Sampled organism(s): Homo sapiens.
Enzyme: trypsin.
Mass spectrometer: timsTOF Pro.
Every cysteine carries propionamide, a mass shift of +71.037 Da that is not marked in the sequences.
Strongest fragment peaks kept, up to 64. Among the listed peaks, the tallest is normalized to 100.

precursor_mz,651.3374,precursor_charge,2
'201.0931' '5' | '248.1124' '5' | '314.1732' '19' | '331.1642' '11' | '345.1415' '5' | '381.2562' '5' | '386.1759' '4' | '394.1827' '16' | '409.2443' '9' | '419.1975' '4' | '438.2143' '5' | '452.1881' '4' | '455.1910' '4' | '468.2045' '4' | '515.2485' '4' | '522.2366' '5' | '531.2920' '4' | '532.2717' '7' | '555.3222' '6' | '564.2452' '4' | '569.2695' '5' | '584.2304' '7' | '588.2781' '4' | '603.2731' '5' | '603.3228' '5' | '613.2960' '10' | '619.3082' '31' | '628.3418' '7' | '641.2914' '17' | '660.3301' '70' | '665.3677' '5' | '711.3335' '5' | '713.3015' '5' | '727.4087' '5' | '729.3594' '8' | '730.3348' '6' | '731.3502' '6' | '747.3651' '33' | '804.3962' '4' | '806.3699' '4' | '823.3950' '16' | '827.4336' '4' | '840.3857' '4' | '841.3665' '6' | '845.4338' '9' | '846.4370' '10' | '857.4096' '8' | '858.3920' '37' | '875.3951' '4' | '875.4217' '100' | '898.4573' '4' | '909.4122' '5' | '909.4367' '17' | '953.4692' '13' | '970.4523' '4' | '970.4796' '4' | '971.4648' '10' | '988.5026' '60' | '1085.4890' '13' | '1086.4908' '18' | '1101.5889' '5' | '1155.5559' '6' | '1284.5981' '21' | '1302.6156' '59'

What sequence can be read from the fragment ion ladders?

The 2+ precursor ion, m/z 651.3374, has neutral mass 1300.660 Da.

y ions, from the C-terminus, starting at water plus a proton (19.018):
y? 532.2717: +513.2539 = residues left unassigned
y? 619.3082: +87.0365 = S
y? 747.3651: +128.0569 = Q
y? 875.4217: +128.0566 = Q
y? 988.5026: +113.0809 = L/I
y? 1101.5889: +113.0863 = L/I
Spacing between the final y ion and MH+: 200.08 = a gap, perhaps A + E

In the b series, reading runs from the N-terminus and begins at a proton (1.007):
b? 314.1732: +313.1659 = residues left unassigned
b? 555.3222: +241.1490 = a gap, perhaps L/I + Q
b? 898.4573: +343.1351 = residues left unassigned
b? 1155.5559: +257.0986 = a gap, perhaps A + W, or E + Q
Final b -> MH+ less water: 128.10 = K

Given the precursor mass, the b ion at 898.4573 and the y ion at 532.2717 break bonds that are 128.05 apart: Q

That gives <200.08>LLQQSQ<257.0986>K; these steps do not settle the rest. L = Leu or Ile.

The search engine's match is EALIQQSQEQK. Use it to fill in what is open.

The gap of 200.08 is EA, calculated 200.080.
The gap of 257.0986 is EQ, calculated 257.101.
Total: 1300.662 Da calculated, 1300.660 Da from the precursor.

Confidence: 0.99
Peak identities:
ion	m/z
y4	532.2717
y5	619.3082
y6	747.3651
y7	875.4217
y7^2+	438.2143
y8	988.5026
y9	1101.5889
b3	314.1732
b5	555.3222
b8	898.4573
b10	1155.5559
y4-17	515.2485
y6-18	729.3594
y6-17	730.3348
y7-18	857.4096
y7-17	858.3920
y8-18	970.4796
y8-17	971.4648
b4-18	409.2443
b6-18	665.3677
internal-SQE	345.1415
Further peaks fit a co-eluting peptide: SKDFYPGTTER, 2+, precursor 650.82. Ions: b5 641.2914, y6 660.3301, y7 823.3950, y9 1085.4890